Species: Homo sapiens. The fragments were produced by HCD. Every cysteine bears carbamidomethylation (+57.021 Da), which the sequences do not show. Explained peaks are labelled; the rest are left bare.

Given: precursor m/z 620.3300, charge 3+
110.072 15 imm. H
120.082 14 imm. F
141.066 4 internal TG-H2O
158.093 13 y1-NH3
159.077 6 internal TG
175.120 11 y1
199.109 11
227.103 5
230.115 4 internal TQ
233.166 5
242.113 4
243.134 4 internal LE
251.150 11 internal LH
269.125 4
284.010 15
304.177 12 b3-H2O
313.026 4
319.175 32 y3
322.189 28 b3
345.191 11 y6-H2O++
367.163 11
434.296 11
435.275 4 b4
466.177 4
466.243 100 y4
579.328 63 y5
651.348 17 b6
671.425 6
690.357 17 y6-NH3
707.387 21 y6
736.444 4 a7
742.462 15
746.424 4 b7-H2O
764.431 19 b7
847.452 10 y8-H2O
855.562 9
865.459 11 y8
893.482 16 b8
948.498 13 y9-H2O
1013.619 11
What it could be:
1. ALHLTDLETGTQLFSGR: 99%
Formula: C81H131N23O27
Intensity explained: 80%
Taxon: Homo sapiens
Measured neutral mass: 1857.968 Da
Residues the ladder does not order: A1-H3, T5-D6, G10-T11, S15-G16